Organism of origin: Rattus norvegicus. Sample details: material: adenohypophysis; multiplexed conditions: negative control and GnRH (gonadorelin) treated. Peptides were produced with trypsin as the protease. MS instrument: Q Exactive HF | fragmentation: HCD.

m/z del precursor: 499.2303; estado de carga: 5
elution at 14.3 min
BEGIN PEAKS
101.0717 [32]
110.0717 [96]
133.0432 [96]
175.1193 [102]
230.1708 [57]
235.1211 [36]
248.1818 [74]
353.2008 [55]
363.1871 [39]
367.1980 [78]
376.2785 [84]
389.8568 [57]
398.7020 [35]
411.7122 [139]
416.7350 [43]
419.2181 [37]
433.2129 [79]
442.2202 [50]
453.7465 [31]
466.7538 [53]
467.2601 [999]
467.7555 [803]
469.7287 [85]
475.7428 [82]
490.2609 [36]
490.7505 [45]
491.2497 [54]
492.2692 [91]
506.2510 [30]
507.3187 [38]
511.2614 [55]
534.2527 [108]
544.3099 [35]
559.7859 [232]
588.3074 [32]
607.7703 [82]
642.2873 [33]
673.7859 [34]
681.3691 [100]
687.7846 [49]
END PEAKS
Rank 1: [TMT6plex]-AWGHPC[Carbamidomethyl]EM[Oxidation]C[Carbamidomethyl]PAQPHPC[Carbamidomethyl]RR
Assignment confidence: 99%
Lower-ranked matches: none in contention
Modifications: a TMT 6/10/11-plex tag on the N-terminus, carbamidomethylation on C6, oxidation on M8, carbamidomethylation on C9 and carbamidomethylation on C16 | Chemical formula: C101[13C]4H159N34[15N]O28S4 | Calculated monoisotopic mass: 2491.1081 Da | Precursor mass error: +2.8 ppm | Matched intensity: 34% | Protein's organism: Rattus norvegicus | Observed mass: 2491.115 Da | Order not fixed by the main ion series: A1-G3, P5-C6, C16-R17
Peak assignments:
BEGIN PEAKS
101.0717 [32] "imm. Q"
110.0717 [96] "imm. H"
133.0432 [96] "imm. C(cam)"
175.1193 [102] "y1"
230.1708 [57] "intact tag"
235.1211 [36] "unknown"
248.1818 [74] "unknown"
353.2008 [55] "unknown"
363.1871 [39] "y5++"
367.1980 [78] "unknown"
376.2785 [84] "unknown"
389.8568 [57] "unknown"
398.7020 [35] "unknown"
411.7122 [139] "y6++"
416.7350 [43] "unknown"
419.2181 [37] "unknown"
433.2129 [79] "unknown"
442.2202 [50] "unknown"
453.7465 [31] "unknown"
466.7538 [53] "unknown"
467.2601 [999] "unknown"
467.7555 [803] "unknown"
469.7287 [85] "b6++"
475.7428 [82] "y7++"
490.2609 [36] "unknown"
490.7505 [45] "unknown"
491.2497 [54] "y3"
492.2692 [91] "unknown"
506.2510 [30] "unknown"
507.3187 [38] "unknown"
511.2614 [55] "y8++"
534.2527 [108] "b7++"
544.3099 [35] "b3"
559.7859 [232] "y9++"
588.3074 [32] "y4"
607.7703 [82] "b8++"
642.2873 [33] "unknown"
673.7859 [34] "unknown"
681.3691 [100] "b4"
687.7846 [49] "b9++"
END PEAKS